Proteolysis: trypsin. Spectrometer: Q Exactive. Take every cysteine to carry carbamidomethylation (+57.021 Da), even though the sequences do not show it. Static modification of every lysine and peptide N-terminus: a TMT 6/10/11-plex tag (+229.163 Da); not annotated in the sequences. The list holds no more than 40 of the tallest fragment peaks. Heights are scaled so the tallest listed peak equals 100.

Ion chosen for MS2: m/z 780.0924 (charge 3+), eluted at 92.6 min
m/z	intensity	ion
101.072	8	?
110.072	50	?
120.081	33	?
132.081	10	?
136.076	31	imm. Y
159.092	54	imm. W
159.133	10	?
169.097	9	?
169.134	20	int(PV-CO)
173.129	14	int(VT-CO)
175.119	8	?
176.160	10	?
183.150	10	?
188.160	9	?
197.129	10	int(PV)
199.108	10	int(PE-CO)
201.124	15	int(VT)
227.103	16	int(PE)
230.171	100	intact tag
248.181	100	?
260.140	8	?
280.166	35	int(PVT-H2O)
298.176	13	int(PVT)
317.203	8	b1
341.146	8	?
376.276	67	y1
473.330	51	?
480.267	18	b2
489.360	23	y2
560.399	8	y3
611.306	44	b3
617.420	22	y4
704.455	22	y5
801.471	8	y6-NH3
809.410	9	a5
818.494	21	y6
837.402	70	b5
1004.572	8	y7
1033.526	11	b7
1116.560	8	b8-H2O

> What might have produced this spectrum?
1. SYMPEPVTVTWNSGALK (prob. 99%)

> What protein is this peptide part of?
Ig-like domain-containing protein (A0A3Q1M3L6), residues 57 to 73; number of other genes with the same peptide: 1.

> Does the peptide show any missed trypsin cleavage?
No missed sites.

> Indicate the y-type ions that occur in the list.
y1, y2, y3, y4, y5, y6 and y7.

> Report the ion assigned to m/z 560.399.
The m/z 560.399 peak is y3, meaning the last 3 residues (ALK), charge 1+.